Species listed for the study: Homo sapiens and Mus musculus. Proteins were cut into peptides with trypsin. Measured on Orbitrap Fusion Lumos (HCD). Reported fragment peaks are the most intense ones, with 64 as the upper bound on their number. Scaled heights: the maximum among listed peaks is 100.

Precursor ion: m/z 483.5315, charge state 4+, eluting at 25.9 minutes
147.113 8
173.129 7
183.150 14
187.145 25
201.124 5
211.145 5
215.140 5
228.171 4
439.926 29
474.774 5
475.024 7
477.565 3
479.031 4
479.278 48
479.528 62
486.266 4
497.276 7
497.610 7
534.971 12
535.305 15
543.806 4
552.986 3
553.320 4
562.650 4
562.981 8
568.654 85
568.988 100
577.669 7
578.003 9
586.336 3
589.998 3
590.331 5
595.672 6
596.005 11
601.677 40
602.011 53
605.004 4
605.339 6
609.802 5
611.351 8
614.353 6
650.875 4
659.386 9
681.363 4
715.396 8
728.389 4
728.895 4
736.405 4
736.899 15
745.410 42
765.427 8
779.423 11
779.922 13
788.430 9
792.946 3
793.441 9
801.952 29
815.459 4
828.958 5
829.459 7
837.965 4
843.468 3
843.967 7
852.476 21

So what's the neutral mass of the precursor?
1930.097 Da [(m/z − 1.00728) × 4].

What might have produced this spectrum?
KVTLGDTLTRRSISQQK
ID confidence: 0.98

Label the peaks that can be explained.
147.11 = y1+, 173.13 = internal-VT-CO, 187.15 = internal-TL-CO, 201.12 = internal-VT, 211.15 = b2-NH3+, 215.14 = internal-TL, 228.17 = b2+, 439.93 = y11+++, 479.03 = precursor-H2O++++, 479.28 = precursor-NH3++++, 479.53 = precursor-NH3++++ iso1, 497.28 = y13+++, 497.61 = y13+++ iso1, 534.97 = y14+++, 535.31 = y14+++ iso1, 543.81 = y9-NH3++, 552.99 = b15+++, 553.32 = b15+++ iso1, 568.65 = y15+++, 568.99 = y15+++ iso1, 595.67 = b16+++, 596.01 = b16+++ iso1, 601.68 = y16+++, 602.01 = y16+++ iso1, 614.35 = b6+, 650.88 = y11-NH3++, 659.39 = y11++, 715.40 = b7+, 736.41 = y13-H2O++, 736.90 = y13-NH3++, 745.41 = y13++, 792.95 = y14-H2O++, 793.44 = y14-NH3++, 801.95 = y14++, 829.46 = y7-NH3+, 843.47 = y15-H2O++, 843.97 = y15-NH3++, 852.48 = y15++

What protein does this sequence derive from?
Apoptotic chromatin condensation inducer in the nucleus (ACIN1, Q9UKV3, Homo sapiens), residues 970 to 986 (other genes whose proteins hold it: 1).

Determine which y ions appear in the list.
y1, y11, y13, y14, y15 and y16.